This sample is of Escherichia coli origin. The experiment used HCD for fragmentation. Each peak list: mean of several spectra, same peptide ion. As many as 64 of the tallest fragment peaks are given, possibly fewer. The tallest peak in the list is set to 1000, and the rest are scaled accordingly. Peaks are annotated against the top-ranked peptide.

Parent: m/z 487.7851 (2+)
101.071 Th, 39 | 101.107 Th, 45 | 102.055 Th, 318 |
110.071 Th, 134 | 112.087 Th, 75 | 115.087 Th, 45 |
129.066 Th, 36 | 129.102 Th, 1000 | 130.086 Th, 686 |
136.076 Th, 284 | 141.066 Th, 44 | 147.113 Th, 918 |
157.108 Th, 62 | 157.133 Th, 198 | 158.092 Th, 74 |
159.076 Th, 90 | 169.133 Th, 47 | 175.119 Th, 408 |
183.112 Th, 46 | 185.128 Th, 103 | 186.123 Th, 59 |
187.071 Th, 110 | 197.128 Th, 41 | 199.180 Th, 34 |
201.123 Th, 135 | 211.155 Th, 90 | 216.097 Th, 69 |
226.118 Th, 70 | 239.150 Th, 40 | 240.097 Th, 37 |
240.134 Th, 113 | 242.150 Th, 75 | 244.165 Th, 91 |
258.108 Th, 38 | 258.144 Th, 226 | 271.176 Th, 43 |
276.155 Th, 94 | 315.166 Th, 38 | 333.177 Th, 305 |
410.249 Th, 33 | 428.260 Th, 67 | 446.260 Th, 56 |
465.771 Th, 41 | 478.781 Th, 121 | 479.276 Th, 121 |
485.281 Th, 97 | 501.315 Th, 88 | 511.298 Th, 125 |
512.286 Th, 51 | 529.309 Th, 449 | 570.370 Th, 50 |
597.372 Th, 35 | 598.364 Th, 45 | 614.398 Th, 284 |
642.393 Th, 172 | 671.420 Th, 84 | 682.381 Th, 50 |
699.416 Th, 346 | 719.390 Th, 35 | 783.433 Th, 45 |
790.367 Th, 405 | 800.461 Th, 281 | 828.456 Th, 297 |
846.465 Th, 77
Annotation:
imm(K): 101.107
imm(E): 102.055
imm(R-NH3): 112.087
y(1)-H2O: 129.102
y(1)-NH3: 130.086
y(1): 147.113
GE-CO internal: 159.076
GE internal: 187.071
b(2)-NH3: 239.150
y(2)-H2O: 258.144
y(2): 276.155
y(3)-H2O: 315.166
y(3): 333.177
b(4)-H2O: 410.249
b(4): 428.260
y(4): 446.260
prec-H2O^2: 478.781
prec-NH3^2: 479.276
a(5): 501.315
b(5)-H2O: 511.298
b(5)-NH3: 512.286
b(5): 529.309
a(6): 614.398
b(6): 642.393
a(7): 671.420
b(7)-NH3: 682.381
b(7): 699.416
y(7): 719.390
a(8): 800.461
b(8): 828.456
Peptide call: RVATTIGEK
Match confidence: secure
Next best: n/a
Modifications: none; Chemical formula: C41H75N13O14; Theoretical neutral mass: 973.5556 Da; Cleavages seen: 6 of 8; Protein: Low-affinity inorganic phosphate transporter PitA (pitA, P0AFJ7); Position in protein: 404-412; Residues the ladder does not order: R1-V2, A3-T4